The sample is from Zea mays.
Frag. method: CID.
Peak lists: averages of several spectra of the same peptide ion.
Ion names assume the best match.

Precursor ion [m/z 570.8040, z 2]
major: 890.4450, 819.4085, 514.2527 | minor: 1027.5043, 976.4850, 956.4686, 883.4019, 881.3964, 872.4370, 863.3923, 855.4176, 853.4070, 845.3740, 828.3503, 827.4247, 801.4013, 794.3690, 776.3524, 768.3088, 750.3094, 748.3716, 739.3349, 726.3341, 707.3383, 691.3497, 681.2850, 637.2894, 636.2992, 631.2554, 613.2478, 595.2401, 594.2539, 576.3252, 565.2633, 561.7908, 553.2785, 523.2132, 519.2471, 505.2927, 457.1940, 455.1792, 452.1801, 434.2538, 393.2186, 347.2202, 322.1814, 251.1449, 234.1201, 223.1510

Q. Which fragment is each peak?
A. a2 223.1510, b2 251.1449, b3 322.1814, y3 347.2202, b4 393.2186, y4 434.2538, y5 505.2927, y11++ 514.2527, precursor-H2O++ 561.7908, b6 565.2633, y6 576.3252, b7 636.2992, y7 691.3497, b8 707.3383, y8 748.3716, b9-H2O 776.3524, b9 794.3690, y9-H2O 801.4013, y9 819.4085, a10 853.4070, b10-H2O 863.3923, y10-H2O 872.4370, b10 881.3964, y10 890.4450, y11 1027.5043

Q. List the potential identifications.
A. LHAAGDAASSLK
P(correct): 99%

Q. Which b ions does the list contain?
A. b2, b3, b4, b6, b7, b8, b9 and b10.

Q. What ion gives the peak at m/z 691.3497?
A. The signal at m/z 691.3497 is annotated y7: the last 7 residues (DAASSLK), charge 1+.